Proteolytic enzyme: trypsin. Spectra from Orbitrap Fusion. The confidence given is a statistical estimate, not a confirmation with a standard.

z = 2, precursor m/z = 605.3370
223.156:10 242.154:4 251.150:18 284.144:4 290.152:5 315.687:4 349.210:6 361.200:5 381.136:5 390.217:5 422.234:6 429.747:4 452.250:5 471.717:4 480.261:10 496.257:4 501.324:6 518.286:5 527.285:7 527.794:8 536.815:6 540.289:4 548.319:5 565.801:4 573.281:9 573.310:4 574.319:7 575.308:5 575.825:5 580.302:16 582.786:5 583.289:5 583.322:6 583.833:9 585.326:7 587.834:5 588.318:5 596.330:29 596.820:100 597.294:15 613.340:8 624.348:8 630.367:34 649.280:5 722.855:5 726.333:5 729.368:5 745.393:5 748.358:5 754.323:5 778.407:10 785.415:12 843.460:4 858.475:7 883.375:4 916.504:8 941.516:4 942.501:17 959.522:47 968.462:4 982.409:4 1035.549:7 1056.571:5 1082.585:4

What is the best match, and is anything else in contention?
HITLDEIGRR
Confidence: 0.99
Alternative assignments: none close

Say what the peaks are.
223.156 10 a2
242.154 4 ?
251.150 18 b2
284.144 4 ?
290.152 5 ?
315.687 4 y5++
349.210 6 ?
361.200 5 ?
381.136 5 ?
390.217 5 ?
422.234 6 ?
429.747 4 y7++
452.250 5 ?
471.717 4 ?
480.261 10 y8++
496.257 4 ?
501.324 6 y4
518.286 5 b9++
527.285 7 ?
527.794 8 ?
536.815 6 y9++
540.289 4 ?
548.319 5 ?
565.801 4 ?
573.281 9 ?
573.310 4 ?
574.319 7 ?
575.308 5 ?
575.825 5 ?
580.302 16 b5
582.786 5 ?
583.289 5 ?
583.322 6 ?
583.833 9 ?
585.326 7 ?
587.834 5 ?
588.318 5 ?
596.330 29 p-H2O++
596.820 100 p-NH3++
597.294 15 ?
613.340 8 y5-NH3
624.348 8 ?
630.367 34 y5
649.280 5 ?
722.855 5 ?
726.333 5 ?
729.368 5 ?
745.393 5 y6
748.358 5 ?
754.323 5 ?
778.407 10 ?
785.415 12 ?
843.460 4 ?
858.475 7 y7
883.375 4 ?
916.504 8 ?
941.516 4 y8-H2O
942.501 17 y8-NH3
959.522 47 y8
968.462 4 ?
982.409 4 ?
1035.549 7 b9
1056.571 5 ?
1082.585 4 ?

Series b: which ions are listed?
b2, b5 and b9.